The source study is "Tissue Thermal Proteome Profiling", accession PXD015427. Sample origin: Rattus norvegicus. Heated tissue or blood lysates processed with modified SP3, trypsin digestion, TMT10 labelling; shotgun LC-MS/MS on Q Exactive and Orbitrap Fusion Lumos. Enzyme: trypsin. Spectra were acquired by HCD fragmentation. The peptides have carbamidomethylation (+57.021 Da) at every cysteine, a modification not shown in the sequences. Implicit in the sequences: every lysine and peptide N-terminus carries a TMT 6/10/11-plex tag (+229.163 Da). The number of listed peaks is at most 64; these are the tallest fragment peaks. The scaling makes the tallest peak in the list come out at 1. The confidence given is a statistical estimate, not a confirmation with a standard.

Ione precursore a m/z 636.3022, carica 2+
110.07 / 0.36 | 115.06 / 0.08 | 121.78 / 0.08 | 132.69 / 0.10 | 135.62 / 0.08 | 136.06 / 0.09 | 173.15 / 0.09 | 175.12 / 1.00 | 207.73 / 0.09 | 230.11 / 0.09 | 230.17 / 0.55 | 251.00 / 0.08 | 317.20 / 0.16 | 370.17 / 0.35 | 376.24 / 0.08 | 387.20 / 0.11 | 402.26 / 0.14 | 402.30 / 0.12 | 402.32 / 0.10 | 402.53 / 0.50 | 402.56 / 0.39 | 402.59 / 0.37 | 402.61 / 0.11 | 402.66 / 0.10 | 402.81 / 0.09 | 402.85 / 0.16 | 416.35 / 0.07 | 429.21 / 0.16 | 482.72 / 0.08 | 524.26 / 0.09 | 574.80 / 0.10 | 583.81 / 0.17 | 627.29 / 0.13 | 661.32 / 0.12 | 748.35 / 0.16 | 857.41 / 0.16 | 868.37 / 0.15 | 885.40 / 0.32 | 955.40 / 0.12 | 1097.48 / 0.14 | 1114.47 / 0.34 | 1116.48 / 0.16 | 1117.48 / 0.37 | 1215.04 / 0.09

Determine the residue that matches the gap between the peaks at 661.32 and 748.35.
The gap equals 87.03 and corresponds to serine (S), which has a residue mass of 87.03.

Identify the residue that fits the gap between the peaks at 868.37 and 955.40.
Subtraction gives 87.03, which matches the residue mass of serine (S) (87.03).

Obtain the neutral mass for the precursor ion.
Result 1270.590 Da; calc: (m/z − 1.00728) × 2.

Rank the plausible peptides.
SSPCSHPDR
Estimated probability: 99%

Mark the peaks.
110.07	imm. H
175.12	y1+
230.17	whole tag
317.20	b1+
370.17	y3-NH3+
376.24	a2+
387.20	y3+
482.72	b7-H2O++
524.26	y4+
627.29	precursor-H2O++
661.32	b4+
748.35	b5+
857.41	a6+
868.37	y7+
885.40	b6+
955.40	y8+
1097.48	b8+

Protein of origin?
Stabilin 1 (Stab1, D3ZWH1), residues 964 to 972.